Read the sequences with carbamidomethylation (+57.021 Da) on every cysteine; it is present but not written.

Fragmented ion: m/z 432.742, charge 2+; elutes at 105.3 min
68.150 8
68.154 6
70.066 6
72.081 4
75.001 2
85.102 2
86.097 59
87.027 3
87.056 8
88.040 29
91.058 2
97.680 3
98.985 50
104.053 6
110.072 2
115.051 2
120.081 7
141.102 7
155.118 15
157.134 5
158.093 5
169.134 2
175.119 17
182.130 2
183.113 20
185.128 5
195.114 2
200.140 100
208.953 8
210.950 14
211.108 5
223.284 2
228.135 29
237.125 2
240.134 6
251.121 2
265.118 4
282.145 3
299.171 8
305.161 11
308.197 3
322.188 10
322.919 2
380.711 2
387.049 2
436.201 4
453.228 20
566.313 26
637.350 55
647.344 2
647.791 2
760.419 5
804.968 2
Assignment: NLALMFR
Posterior probability: 99%
Also possible: none close
Elemental formula: C39H65N11O9S
Theoretical neutral mass: 863.4687 Da
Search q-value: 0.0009
Protein: pyruvate dehydrogenase (acetyl-transferring) (LtaPh_1813400, A0A640KF87)
Precursor neutral mass: 863.469 Da
Residues whose order the peaks leave open: N1-L2
Peak annotations:
  86.10 imm L/I
  87.06 a1
  104.05 imm M
  120.08 imm F
  157.13 internal LA-28
  158.09 y1-17
  175.12 y1
  185.13 internal LA
  200.14 a2
  211.11 b2-17
  228.14 b2
  282.15 b3-17
  299.17 b3
  305.16 y2-17
  322.19 y2
  436.20 y3-17
  453.23 y3
  566.31 y4
  637.35 y5

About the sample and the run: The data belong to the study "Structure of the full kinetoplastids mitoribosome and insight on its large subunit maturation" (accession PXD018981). The study covers Leishmania tarentolae and Trypanosoma cruzi cruzi. The protease used was trypsin. MS/MS acquired on Q Exactive.